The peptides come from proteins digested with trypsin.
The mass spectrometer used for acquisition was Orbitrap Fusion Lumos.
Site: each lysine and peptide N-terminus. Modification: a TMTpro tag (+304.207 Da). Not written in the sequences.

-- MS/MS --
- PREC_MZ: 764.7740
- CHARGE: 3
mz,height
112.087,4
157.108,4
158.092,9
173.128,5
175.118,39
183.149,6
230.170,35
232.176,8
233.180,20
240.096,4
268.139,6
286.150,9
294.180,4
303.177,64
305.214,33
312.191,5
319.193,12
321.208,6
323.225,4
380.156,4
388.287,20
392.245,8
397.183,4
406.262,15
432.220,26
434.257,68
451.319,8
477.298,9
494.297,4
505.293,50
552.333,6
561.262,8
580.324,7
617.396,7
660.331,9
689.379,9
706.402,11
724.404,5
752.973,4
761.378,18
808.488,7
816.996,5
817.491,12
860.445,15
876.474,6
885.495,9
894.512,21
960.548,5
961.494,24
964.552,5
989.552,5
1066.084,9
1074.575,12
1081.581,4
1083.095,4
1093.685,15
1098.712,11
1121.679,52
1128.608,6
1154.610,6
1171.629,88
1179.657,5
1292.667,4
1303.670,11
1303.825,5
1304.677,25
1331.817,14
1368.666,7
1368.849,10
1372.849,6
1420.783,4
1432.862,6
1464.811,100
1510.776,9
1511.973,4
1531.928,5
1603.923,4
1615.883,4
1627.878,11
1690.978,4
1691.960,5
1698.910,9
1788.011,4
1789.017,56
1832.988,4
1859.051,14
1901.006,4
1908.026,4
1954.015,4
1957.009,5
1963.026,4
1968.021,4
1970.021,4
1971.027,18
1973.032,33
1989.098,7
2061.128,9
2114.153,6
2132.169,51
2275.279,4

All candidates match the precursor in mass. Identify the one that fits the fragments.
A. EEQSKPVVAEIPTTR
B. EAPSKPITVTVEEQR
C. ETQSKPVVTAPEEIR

Option: B; peptide: EAPSKPITVTVEEQR. Matched ions (b and y): 4 for A, 23 for B and 3 for C.

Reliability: confident
Interpreted peaks: 112.087 (imm. R-NH3), 157.108 (y(1)-H2O), 158.092 (y(1)-NH3), 175.118 (y(1)), 286.150 (y(2)-NH3), 294.180 (int(PIT-H2O)), 303.177 (y(2)), 305.214 (whole tag), 312.191 (int(PIT)), 406.262 (a(1)), 432.220 (y(3)), 434.257 (b(1)), 477.298 (a(2)), 505.293 (b(2)), 552.333 (b(5)-H2O++), 561.262 (y(4)), 617.396 (int(PSK)), 660.331 (y(5)), 689.379 (b(4)), 761.378 (y(6)), 816.996 (b(10)++), 860.445 (y(7)), 894.512 (y(13)++), 961.494 (y(8)), 1074.575 (y(9)), 1093.685 (a(5)), 1121.679 (b(5)), 1154.610 (y(10)-NH3), 1171.629 (y(10)), 1303.825 (a(7)), 1331.817 (b(7)), 1432.862 (b(8)), 1531.928 (b(9)), 1603.923 (y(11)), 1690.978 (y(12)), 1788.011 (y(13)), 1859.051 (y(14))